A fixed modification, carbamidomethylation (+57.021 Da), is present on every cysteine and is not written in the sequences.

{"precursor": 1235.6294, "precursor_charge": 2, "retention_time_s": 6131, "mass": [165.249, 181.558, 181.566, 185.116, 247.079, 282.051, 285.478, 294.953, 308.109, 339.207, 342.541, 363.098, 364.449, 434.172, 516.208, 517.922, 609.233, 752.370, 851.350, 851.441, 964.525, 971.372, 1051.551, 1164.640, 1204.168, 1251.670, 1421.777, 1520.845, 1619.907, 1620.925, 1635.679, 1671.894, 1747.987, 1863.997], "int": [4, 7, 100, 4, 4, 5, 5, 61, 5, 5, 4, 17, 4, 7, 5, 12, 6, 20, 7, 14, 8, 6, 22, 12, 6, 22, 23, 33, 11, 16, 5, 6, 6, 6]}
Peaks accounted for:
y7: 752.370
y8 +V: 851.441
y9 +I: 964.525
y10 +S: 1051.551
y11 +I: 1164.640
y12 +S: 1251.670
y13 +K[+42.0106]: 1421.777
y14 +V: 1520.845
y15 +V: 1619.907
y16 +Q: 1747.987
b3 +CSD: 363.098
b5 +VF: 609.233
Best match: CSDVFNQVVK[+42.0106]SISIVGSYVGNR [99%]
Modifications: acetylation on K10 | Monoisotopic mass: 2469.2322 Da | Error: +4.9 ppm | Share of listed intensity explained: 40% | Protein: Alcohol dehydrogenase 1 (ADH1, P00330) | Location: 278-299 | Protein's organism: Saccharomyces cerevisiae | Specificity: one end was not made by the enzyme | Stretches of unproven order: C1-D3, V4-F5, G16-R22

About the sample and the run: The analysed material came from Saccharomyces cerevisiae. Conditions of this sample: material: cells; medium: medium lacking leucine and uracil. The proteins underwent trypsin digestion. Peptides were fragmented with HCD and the spectra were recorded on Orbitrap Eclipse.